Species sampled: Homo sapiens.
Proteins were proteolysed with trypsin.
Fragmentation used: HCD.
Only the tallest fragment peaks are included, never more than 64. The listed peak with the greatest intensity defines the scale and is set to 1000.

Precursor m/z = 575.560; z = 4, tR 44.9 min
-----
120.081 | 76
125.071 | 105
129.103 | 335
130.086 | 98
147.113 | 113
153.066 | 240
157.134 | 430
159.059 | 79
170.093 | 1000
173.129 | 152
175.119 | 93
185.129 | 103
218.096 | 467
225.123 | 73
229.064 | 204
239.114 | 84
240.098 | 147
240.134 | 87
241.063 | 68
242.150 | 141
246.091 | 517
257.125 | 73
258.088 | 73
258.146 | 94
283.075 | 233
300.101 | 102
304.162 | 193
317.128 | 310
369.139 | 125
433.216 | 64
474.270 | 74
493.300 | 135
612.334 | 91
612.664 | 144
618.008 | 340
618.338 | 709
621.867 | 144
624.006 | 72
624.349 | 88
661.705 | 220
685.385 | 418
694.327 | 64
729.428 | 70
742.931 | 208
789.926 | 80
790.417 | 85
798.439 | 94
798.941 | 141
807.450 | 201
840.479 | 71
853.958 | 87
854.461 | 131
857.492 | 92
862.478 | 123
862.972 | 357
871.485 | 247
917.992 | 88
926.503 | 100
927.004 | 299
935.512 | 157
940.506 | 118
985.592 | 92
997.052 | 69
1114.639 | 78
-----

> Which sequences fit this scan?
NMAIQQELEKEKQRVAQQK
Match probability: 99%

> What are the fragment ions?
y1 at 147.113, y4 at 474.270, y7 at 857.492, y8 at 985.592, y8²⁺ at 493.300, y9 at 1114.639, y10²⁺ at 621.867, y12²⁺ at 742.931, y13²⁺ at 807.450, y14²⁺ at 871.485, y15²⁺ at 935.512, y15³⁺ at 624.006, y16³⁺ at 661.705, y17³⁺ at 685.385, b2 at 246.091, b3 at 317.128, y1-H2O at 129.103, y1-NH3 at 130.086, y2-NH3 at 258.146, y7-NH3 at 840.479, y13-H2O²⁺ at 798.439, y13-NH3²⁺ at 798.941, y14-H2O²⁺ at 862.478, y14-NH3²⁺ at 862.972, y15-H2O²⁺ at 926.503, y15-NH3²⁺ at 927.004, b2-NH3 at 229.064, b3-NH3 at 300.101, a2 at 218.096, AI-CO internal at 157.134, AI internal at 185.129, IQ internal at 242.150, QQ internal at 257.125